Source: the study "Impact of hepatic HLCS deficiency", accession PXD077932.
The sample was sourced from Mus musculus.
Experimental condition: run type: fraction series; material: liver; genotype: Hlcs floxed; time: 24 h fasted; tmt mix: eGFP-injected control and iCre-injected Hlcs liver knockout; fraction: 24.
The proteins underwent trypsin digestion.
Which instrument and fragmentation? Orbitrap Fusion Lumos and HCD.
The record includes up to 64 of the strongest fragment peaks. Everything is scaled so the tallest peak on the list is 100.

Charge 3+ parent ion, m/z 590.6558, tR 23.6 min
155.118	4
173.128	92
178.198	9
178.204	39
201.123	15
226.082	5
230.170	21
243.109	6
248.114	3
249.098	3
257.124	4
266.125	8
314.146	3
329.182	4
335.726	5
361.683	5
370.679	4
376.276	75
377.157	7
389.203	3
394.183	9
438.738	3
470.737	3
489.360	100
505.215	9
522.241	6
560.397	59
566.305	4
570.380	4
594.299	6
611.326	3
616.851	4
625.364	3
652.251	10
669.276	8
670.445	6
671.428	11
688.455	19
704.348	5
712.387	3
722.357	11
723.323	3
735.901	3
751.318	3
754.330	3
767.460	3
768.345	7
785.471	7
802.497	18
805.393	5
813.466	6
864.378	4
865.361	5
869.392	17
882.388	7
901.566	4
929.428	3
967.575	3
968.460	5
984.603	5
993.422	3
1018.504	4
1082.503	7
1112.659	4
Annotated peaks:
- y1 +K[TMT6plex], 376.276
- y2 +L, 489.360
- y3 +A, 560.397
- y4 +Q, 688.455
- y5 +N, 802.497
- y6 +V, 901.566
- b2 +TV, 201.123
- b3 +Q, 329.182
- b5 +QH, 594.299
- b6 +Q, 722.357
- b6²⁺, 361.683
- b7 +M[Oxidation], 869.392
- b8 +V, 968.460
- b9 +N, 1082.503
- y4-H2O, 670.445
- y4-NH3, 671.428
- y5-NH3, 785.471
- y7-CH4SO, 984.603
- y8-CH4SO, 1112.659
- b6-H2O, 704.348
- b7-CH4SO, 805.393
- b9-CH4SO, 1018.504
- a2, 173.128
- a5, 566.305
- NQ internal, 243.109
- QQ internal, 257.124
- QH internal, 266.125
- NQA internal, 314.146
- QQH internal, 394.183
- QQHQ internal, 522.241
- intact tag, 230.170
Sequence: TVQQHQM[Oxidation]VNQALK[TMT6plex] (prob. 99%)
Modifications: oxidation on M7 and a TMT 6/10/11-plex tag on K13
Theoretical neutral mass: 1768.9457 Da
Mass error: -0.1 ppm
Share of listed intensity explained: 75%
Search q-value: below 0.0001
Protein: BolA-like protein 3 (Bola3, Q8CEI1)
Protein positions: 80-92